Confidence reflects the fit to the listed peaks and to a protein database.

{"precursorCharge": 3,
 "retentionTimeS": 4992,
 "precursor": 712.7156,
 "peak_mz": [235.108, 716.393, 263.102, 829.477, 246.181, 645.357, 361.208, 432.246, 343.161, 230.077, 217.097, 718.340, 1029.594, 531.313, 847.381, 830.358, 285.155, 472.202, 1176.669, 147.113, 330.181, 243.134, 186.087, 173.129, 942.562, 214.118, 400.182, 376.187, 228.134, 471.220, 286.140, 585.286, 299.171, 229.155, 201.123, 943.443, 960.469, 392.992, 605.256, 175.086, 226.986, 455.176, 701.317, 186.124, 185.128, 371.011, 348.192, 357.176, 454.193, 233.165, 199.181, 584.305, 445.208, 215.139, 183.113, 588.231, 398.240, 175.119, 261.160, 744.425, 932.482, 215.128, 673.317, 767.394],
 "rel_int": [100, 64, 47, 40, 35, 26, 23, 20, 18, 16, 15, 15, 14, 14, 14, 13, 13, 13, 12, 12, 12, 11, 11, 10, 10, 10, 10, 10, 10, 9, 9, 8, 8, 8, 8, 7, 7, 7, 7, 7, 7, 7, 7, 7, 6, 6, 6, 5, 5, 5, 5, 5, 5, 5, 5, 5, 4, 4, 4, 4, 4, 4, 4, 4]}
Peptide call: DFIDNLEIFSLLANVADVK, secure, 99%
Modified residues: none | Molecular formula: C98H154N22O31 | Calculated monoisotopic mass: 2135.1150 Da | Intensity explained: 85% | Cleavages seen: 16 of 18 | Protein: L-methionine gamma-lyase (mgl_2, C7GAZ7) | Protein positions: 364-382 | Organism: Roseburia intestinalis | Residues whose order the peaks leave open: D1-F2, D4-N5
Identified fragments:
147.113,y1+
173.129,internal SL-CO
183.113,internal SL-H2O
185.128,internal LA
186.087,internal AN
186.124,internal NV-CO
201.123,internal SL
214.118,internal NV
215.139,internal LE-CO
228.134,internal NL
229.155,y2-NH3+
230.077,internal DN
233.165,internal FI-CO
235.108,a2+
243.134,internal LE
246.181,y2+
261.160,internal FI
263.102,b2+
285.155,internal ANV
286.140,internal VAD
299.171,internal LAN
343.161,internal IDN
348.192,a3+
357.176,internal NLE
361.208,y3+
376.187,b3+
398.240,internal LANV
400.182,internal NVAD
432.246,y4+
472.202,internal DNLE
531.313,y5+
588.231,b5-NH3+
605.256,b5+
645.357,y6+
701.317,b6-NH3+
716.393,y7+
718.340,b6+
829.477,y8+
830.358,b7-NH3+
847.381,b7+
942.562,y9+
943.443,b8-NH3+
960.469,b8+
1029.594,y10+
1176.669,y11+

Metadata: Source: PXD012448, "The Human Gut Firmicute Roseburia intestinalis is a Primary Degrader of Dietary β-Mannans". The sample was sourced from Roseburia intestinalis L1-82. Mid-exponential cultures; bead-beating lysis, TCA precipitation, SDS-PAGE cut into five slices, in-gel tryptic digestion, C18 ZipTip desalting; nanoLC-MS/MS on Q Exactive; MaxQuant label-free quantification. Sample conditions: strain: L1-82; genome: PRJNA30005; medium: YCFA with 0.5% glucose; time: mid-exponential phase. Digestion: trypsin. Fragmentation by HCD; spectra measured on Q Exactive.